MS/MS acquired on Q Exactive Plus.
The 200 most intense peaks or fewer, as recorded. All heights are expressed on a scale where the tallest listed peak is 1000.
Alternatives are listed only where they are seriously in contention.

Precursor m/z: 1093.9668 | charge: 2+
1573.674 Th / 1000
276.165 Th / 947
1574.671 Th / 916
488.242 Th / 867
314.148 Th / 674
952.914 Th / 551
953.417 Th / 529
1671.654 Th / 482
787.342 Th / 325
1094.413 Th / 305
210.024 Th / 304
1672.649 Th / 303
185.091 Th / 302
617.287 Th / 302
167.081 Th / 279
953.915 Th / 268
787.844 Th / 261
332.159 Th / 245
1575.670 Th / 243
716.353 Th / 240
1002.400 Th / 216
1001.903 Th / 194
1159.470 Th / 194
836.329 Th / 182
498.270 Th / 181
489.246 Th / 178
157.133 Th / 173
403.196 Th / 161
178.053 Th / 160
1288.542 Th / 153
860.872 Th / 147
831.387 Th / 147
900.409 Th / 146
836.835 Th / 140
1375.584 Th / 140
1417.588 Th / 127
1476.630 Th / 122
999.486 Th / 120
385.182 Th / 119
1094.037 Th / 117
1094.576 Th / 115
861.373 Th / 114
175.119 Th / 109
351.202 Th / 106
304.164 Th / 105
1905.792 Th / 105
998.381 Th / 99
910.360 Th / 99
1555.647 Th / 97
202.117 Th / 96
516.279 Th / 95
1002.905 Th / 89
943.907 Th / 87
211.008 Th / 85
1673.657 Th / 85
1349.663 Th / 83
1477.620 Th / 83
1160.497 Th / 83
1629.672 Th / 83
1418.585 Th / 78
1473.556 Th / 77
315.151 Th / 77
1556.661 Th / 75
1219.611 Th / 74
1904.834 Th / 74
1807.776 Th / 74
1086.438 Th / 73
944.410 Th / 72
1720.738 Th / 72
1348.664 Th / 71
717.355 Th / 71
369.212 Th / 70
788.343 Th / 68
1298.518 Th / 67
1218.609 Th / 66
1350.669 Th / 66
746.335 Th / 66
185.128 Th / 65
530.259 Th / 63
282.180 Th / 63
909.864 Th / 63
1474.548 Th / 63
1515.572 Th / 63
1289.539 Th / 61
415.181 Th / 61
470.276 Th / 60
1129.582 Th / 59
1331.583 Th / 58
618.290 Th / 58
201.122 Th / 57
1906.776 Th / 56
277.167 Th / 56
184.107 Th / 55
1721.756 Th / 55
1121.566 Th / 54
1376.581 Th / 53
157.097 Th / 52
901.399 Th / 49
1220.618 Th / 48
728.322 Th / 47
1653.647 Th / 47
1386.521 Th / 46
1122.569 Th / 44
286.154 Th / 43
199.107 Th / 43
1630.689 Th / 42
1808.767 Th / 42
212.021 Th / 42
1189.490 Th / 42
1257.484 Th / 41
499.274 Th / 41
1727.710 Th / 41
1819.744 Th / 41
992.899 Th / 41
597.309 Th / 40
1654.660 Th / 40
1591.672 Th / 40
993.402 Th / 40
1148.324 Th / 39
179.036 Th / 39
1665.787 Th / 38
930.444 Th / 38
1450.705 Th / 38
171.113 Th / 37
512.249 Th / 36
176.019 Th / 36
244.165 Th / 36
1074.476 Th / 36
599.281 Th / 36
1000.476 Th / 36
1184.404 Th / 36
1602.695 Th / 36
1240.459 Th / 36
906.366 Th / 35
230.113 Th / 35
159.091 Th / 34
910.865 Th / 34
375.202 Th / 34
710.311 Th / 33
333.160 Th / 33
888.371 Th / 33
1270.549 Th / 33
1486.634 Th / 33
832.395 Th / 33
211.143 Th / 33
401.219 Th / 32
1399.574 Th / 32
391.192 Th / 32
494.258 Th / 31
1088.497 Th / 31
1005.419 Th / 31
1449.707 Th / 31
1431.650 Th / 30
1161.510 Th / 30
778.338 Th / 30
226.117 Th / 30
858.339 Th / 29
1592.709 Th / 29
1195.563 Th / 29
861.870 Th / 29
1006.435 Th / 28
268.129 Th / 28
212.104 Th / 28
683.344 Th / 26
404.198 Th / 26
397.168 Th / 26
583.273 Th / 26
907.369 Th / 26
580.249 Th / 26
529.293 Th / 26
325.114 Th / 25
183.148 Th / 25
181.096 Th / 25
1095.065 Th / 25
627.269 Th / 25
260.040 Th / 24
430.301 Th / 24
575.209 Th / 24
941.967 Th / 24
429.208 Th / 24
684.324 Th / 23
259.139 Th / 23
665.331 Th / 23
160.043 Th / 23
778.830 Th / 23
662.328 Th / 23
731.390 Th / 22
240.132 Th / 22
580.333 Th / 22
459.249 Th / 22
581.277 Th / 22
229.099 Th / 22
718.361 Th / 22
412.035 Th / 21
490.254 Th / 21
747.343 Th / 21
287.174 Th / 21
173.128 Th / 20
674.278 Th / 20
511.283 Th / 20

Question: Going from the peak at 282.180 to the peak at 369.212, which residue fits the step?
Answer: Spacing 87.032 -> serine (S), residue mass 87.032.

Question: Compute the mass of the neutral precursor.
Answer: Evaluating 2 × (m/z − 1.00728) gives 2185.919 Da.

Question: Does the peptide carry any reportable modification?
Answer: Yes, namely carbamidomethylation on C10 and phosphorylation on S12.

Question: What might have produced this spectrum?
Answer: ALPSFPTSEC[+57.0215]VS[+79.9663]DVEPDTR
Posterior probability: 0.99
Close rivals: none

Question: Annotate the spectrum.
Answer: {"1573.674": "y14-H3PO4", "276.165": "y2", "1574.671": "y14-H3PO4 isotope", "488.242": "y4", "314.148": "internal-PSF-H2O", "952.914": "y17-H3PO4++", "953.417": "y17-H3PO4++ isotope", "1671.654": "y14", "787.342": "y14-H3PO4++", "1672.649": "y14 isotope", "185.091": "internal-PS", "617.287": "y5", "167.081": "internal-PS-H2O", "953.915": "y17-H3PO4++ 2nd isotope", "787.844": "y14-H3PO4++ isotope", "332.159": "internal-PSF", "1575.670": "y14-H3PO4 2nd isotope", "716.353": "y6", "1002.400": "y17++ isotope", "1001.903": "y17++", "836.329": "y14++", "498.270": "b5-H2O", "489.246": "y4 isotope", "157.133": "a2", "1288.542": "y11-H3PO4", "860.872": "y15-H3PO4++", "831.387": "y7", "900.409": "y8-H3PO4", "836.835": "y14++ isotope", "1375.584": "y12-H3PO4", "1476.630": "y13-H3PO4", "861.373": "y15-H3PO4++ isotope", "175.119": "y1", "351.202": "b4-H2O", "998.381": "y8", "910.360": "y15++ isotope", "516.279": "b5", "1002.905": "y17++ 2nd isotope", "1673.657": "y14 2nd isotope", "1477.620": "y13-H3PO4 isotope", "1473.556": "y12", "315.151": "internal-PSF-H2O isotope", "1904.834": "y17-H3PO4", "1807.776": "y16-H3PO4", "1720.738": "y15-H3PO4", "717.355": "y6 isotope", "369.212": "b4", "788.343": "y14-H3PO4++ 2nd isotope", "185.128": "b2", "530.259": "internal-PSFPT", "282.180": "b3", "909.864": "y15++", "1474.548": "y12 isotope", "1289.539": "y11-H3PO4 isotope", "415.181": "internal-PTSE", "618.290": "y5 isotope", "277.167": "y2 isotope", "1721.756": "y15-H3PO4 isotope", "1376.581": "y12-H3PO4 isotope", "157.097": "internal-PS-CO", "901.399": "y8-H3PO4 isotope", "1653.647": "y14-H2O", "1386.521": "y11", "199.107": "internal-PT", "1808.767": "y16-H3PO4 isotope", "1257.484": "y10", "499.274": "b5-H2O isotope", "992.899": "y17-H2O++", "1654.660": "y14-H2O isotope", "993.402": "y17-H2O++ isotope", "930.444": "b9", "171.113": "internal-PT-CO", "599.281": "y5-H2O", "1240.459": "y10-NH3", "910.865": "y15++ 2nd isotope", "333.160": "internal-PSF isotope", "832.395": "y7 isotope", "211.143": "internal-LP", "391.192": "y3", "861.870": "y15-H3PO4++ 2nd isotope", "580.249": "y10-H3PO4++", "183.148": "internal-LP-CO", "181.096": "internal-PT-H2O", "575.209": "internal-PTSEC[+57.0215]", "429.208": "internal-PSFP", "259.139": "y2-NH3", "718.361": "y6 2nd isotope", "490.254": "y4 2nd isotope", "674.278": "internal-PTSEC[+57.0215]V"}

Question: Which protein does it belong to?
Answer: ATP-dependent RNA helicase DDX54 (Ddx54, Q8K4L0), residues 63 to 81.

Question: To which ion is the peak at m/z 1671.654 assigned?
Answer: At m/z 1671.654 the ion is y14, which denotes the last 14 residues (PTSECVSDVEPDTR), charge 1+.

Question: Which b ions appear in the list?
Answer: b2, b3, b4, b5 and b9.

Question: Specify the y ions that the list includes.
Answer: y1, y2, y3, y4, y5, y6, y7, y8, y10, y11, y12, y14, y15 and y17.